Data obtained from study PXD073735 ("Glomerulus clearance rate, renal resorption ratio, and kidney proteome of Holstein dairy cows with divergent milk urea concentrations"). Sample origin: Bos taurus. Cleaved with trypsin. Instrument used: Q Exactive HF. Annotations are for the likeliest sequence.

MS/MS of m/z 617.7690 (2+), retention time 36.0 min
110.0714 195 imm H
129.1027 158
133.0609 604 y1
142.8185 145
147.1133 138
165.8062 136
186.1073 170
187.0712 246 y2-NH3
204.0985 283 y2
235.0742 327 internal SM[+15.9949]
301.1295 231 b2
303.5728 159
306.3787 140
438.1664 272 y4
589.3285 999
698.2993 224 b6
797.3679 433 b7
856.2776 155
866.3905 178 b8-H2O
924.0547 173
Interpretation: HYGPGWVSM[+15.9949]AN (0.99)
Modified residues: oxidation on M9 | Monoisotopic mass: 1233.5237 Da | Precursor error: -0.2 ppm | Specificity: one end was not made by the enzyme